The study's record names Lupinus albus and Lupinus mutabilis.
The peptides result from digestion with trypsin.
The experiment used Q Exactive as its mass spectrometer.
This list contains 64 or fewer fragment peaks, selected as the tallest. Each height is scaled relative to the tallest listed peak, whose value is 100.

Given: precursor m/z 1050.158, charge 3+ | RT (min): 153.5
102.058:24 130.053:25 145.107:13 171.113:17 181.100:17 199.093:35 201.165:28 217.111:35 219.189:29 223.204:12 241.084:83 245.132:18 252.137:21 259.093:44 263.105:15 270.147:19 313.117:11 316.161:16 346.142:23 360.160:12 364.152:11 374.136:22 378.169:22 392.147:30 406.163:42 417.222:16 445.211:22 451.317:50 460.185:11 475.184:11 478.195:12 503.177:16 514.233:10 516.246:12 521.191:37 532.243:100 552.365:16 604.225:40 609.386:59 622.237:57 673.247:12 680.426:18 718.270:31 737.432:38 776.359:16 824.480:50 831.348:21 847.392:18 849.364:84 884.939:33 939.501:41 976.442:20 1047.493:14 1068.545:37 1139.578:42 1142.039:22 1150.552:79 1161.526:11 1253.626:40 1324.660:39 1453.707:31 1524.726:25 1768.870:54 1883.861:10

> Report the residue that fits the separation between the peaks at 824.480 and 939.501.
Measured gap 115.021 versus residue mass 115.027: a match to aspartate (D).

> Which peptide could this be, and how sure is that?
{"[+42.0106]-SEFDTNIPTAFDPFAEANAEDSGAGTK[+304.2054]": "secure"}

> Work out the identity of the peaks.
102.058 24 ?
130.053 25 ?
145.107 13 ?
171.113 17 ?
181.100 17 ?
199.093 35 ?
201.165 28 ?
217.111 35 ?
219.189 29 ?
223.204 12 ?
241.084 83 b_2-H2O
245.132 18 ?
252.137 21 ?
259.093 44 b_2
263.105 15 int FD
270.147 19 int PTA
313.117 11 ?
316.161 16 ?
346.142 23 int FDT-H2O
360.160 12 ?
364.152 11 int FDT
374.136 22 int EFD-H2O
378.169 22 a_3
392.147 30 int EFD
406.163 42 b_3
417.222 16 ?
445.211 22 ?
451.317 50 y_1
460.185 11 ?
475.184 11 ?
478.195 12 int FDTN
503.177 16 b_4-H2O
514.233 10 ?
516.246 12 int PFAEA
521.191 37 b_4
532.243 100 int PTAFD
552.365 16 y_2
604.225 40 b_5-H2O
609.386 59 y_3
622.237 57 b_5
673.247 12 ?
680.426 18 y_4
718.270 31 b_6-H2O
737.432 38 y_5
776.359 16 ?
824.480 50 y_6
831.348 21 b_7-H2O
847.392 18 ?
849.364 84 b_7
884.939 33 y_15++
939.501 41 y_7
976.442 20 ?
1047.493 14 ?
1068.545 37 y_8
1139.578 42 y_9
1142.039 22 y_20-NH3++
1150.552 79 y_20++
1161.526 11 ?
1253.626 40 y_10
1324.660 39 y_11
1453.707 31 y_12
1524.726 25 y_13
1768.870 54 y_15
1883.861 10 y_16

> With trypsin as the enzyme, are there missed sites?
No missed cleavages.

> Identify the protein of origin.
Putative eukaryotic translation initiation factor SUI1 (Lalb_Chr03g0028841, A0A6A5PHZ1, Lupinus albus), residues 2 to 28 (shared; other genes: 2).

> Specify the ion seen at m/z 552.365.
Ion: y_2. m/z: 552.365. Corresponds to the last 2 residues (TK), charge 1+.